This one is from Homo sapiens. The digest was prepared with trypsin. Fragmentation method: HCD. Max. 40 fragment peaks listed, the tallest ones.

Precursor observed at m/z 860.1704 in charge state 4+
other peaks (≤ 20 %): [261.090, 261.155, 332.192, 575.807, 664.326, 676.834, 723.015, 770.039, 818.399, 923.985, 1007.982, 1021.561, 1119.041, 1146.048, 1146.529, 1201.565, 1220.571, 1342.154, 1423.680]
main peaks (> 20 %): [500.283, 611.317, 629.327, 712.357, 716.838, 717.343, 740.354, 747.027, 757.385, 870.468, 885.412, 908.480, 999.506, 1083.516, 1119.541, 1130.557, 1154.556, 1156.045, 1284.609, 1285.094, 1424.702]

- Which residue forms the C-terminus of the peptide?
  Lysine [K].

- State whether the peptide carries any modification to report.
  None.

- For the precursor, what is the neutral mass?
  3436.652 Da, which is the difference m/z − 1.00728 multiplied by 4.

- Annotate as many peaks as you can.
  internal-ME (261.090), y2 (261.155), y3 (332.192), y5 (500.283), b10++ (575.807), y6-H2O (611.317), y6 (629.327), b12++ (676.834), b13++ (712.357), y7-NH3 (740.354), y7 (757.385), b21+++ (770.039), y8 (870.468), y16-NH3++ (885.412), b8 (908.480), y9 (999.506), y18++ (1007.982), b9 (1021.561), b19++ (1083.516), b20++ (1119.041), b20++ iso1 (1119.541), y10 (1130.557), b21-NH3++ (1146.048), b21++ (1154.556), y11 (1201.565), b23++ (1284.609), b13 (1423.680)

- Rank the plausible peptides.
  ITHKGEIEIESDAPMKEQEAAMEIQEPAANK - almost certain, 99%

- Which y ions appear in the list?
  y2, y3, y5, y6, y7, y8, y9, y10, y11 and y18.

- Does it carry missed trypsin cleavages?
  Total missed: 2 (after K4 and K16).

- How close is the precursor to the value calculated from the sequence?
  The theoretical m/z is 860.1695, which gives an error of +1.0 ppm.

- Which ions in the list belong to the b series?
  b8, b9, b10, b12, b13, b19, b20, b21 and b23.